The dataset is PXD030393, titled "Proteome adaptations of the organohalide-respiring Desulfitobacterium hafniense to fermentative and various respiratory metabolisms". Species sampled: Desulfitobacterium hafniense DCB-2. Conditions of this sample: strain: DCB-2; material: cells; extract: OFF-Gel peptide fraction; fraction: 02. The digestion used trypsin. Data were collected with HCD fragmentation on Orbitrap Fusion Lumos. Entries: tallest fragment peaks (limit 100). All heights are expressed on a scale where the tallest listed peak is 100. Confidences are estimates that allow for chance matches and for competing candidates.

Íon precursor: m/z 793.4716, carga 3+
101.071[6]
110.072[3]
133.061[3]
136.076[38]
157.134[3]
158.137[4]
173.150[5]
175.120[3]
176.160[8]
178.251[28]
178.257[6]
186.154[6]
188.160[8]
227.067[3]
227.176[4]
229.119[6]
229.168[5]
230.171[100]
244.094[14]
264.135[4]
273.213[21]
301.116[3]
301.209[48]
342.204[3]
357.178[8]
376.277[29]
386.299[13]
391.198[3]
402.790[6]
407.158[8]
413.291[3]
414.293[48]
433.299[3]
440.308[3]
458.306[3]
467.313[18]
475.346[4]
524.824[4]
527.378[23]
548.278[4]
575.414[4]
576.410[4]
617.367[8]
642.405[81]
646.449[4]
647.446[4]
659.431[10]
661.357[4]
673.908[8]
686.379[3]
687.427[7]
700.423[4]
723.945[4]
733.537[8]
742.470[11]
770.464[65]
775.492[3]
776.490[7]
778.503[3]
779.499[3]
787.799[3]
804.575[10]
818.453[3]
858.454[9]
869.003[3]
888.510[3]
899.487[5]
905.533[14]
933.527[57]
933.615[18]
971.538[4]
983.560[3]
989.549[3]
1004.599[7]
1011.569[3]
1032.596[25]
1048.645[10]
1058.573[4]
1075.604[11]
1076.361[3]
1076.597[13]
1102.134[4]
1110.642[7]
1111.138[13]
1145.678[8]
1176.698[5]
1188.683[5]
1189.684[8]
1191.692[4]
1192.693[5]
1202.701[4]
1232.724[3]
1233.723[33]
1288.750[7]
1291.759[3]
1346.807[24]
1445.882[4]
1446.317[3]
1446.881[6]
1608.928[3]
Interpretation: [+229.1629]-AILDQYVIGQDEAK[+229.1629]K[+229.1629]
Assignment confidence: 99%
Could also be: none
Mods: a TMT 6/10/11-plex tag on the N-terminus, a TMT 6/10/11-plex tag on K14 and a TMT 6/10/11-plex tag on K15
Chemical formula: C99[13C]12H183N22[15N]3O31
Calculated mass: 2377.3825 Da
Error: +4.4 ppm
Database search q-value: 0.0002
Protein match: ATP-dependent Clp protease ATP-binding subunit ClpX (clpX, B8FVI0)
Organism: Desulfitobacterium hafniense
Measured neutral mass: 2377.393 Da
Residues the ladder does not order: none
Peak assignments:
  101.071 Q immonium
  136.076 Y immonium
  227.176 int. IL
  229.119 int. LD
  230.171 tag ion
  244.094 int. DQ
  273.213 a1+
  301.116 int. GQD
  301.209 b1+
  342.204 int. ILD
  357.178 int. LDQ
  376.277 y1+
  386.299 a2+
  391.198 int. QYV
  402.790 y3++
  407.158 int. DQY
  414.293 b2+
  458.306 y4-H2O++
  467.313 y4++
  524.824 y5++
  527.378 b3+
  617.367 y7++
  642.405 b4+
  673.908 y8++
  733.537 y2+
  742.470 a5+
  770.464 b5+
  787.799 prec-NH3+++
  804.575 y3+
  869.003 y11++
  905.533 a6+
  933.527 b6+
  933.615 y4+
  1004.599 a7+
  1032.596 b7+
  1048.645 y5+
  1145.678 b8+
  1176.698 y6+
  1202.701 b9+
  1233.723 y7+
  1346.807 y8+
  1445.882 y9+
  1446.881 y9+ iso1
  1608.928 y10+